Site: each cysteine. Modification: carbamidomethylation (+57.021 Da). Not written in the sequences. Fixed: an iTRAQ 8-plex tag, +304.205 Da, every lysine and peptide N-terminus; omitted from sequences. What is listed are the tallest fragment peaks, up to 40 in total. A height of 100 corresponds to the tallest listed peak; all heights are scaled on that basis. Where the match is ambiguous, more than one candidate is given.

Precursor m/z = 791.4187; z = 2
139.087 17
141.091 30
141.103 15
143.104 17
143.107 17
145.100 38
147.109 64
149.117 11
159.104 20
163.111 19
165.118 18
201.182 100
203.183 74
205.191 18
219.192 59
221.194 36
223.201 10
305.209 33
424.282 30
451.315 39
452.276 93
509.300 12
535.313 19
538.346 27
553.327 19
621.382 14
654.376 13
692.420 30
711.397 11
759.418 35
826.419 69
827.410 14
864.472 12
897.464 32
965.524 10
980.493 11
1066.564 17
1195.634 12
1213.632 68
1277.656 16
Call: FTTGDAM(ox)SK - almost certain
Formula: C54[13C]14H112N16[15N]2O22S
Theoretical neutral mass: 1580.8330 Da
Mass error: -6.4 ppm
Bond coverage: 8 of 8
Observed mass: 1580.823 Da
Ion assignments:
452.276 b1
826.419 b5
451.315 y1
759.418 p-CH4SO(2+)
305.209 cleaved tag
897.464 b6
692.420 y4-CH4SO
424.282 a1
538.346 y2
553.327 b2
535.313 b2-H2O
1066.564 y8-CH4SO
621.382 y3-CH4SO
654.376 b3
864.472 y6-CH4SO
711.397 b4
980.493 b7-CH4SO

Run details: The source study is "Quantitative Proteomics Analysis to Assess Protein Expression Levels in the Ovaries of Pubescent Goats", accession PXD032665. Organism of origin: Capra hircus. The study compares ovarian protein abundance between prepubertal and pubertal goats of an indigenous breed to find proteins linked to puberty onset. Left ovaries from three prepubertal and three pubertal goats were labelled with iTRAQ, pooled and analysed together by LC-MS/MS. Proteolysis was carried out with trypsin. The data come from Q Exactive HF.